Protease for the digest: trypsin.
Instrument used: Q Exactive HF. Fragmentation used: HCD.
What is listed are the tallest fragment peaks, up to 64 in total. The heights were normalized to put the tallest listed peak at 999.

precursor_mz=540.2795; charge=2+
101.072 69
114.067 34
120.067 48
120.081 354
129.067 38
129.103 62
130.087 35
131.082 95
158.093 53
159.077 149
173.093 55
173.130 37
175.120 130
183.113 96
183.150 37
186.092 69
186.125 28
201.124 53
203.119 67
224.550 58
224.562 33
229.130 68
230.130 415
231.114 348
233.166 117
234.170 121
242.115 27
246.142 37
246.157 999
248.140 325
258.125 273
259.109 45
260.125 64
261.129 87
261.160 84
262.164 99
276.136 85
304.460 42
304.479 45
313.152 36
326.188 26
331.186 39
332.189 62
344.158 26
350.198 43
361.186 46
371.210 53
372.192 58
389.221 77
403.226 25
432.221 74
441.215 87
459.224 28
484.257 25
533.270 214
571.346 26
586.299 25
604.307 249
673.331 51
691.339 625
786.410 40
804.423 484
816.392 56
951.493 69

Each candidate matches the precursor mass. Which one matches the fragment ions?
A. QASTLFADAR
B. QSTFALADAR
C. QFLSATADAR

C fits best. Counting the matched b and y ions gives 5 for A, 5 for B and 11 for C.

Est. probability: 99%
Ion assignments: a1 = 101.072; imm(F) = 120.081; int. SA-28 = 131.082; y1-17 = 158.093; int. SA = 159.077; int. AT = 173.093; int. LS-28 = 173.130; y1 = 175.120; int. LS-18 = 183.113; int. LS = 201.124; y2-17 = 229.130; int. FL-28 = 233.166; int. SAT-18 = 242.115; y2 = 246.157; a2 = 248.140; b2-18 = 258.125; b2-17 = 259.109; int. SAT = 260.125; int. FL = 261.160; b2 = 276.136; y3-17 = 344.158; y3 = 361.186; b3-18 = 371.210; b3-17 = 372.192; b3 = 389.221; y4 = 432.221; b4-17 = 459.224; y5 = 533.270; y6-18 = 586.299; y6 = 604.307; y7-18 = 673.331; y7 = 691.339; y8-18 = 786.410; y8 = 804.423; b8-18 = 816.392; y9 = 951.493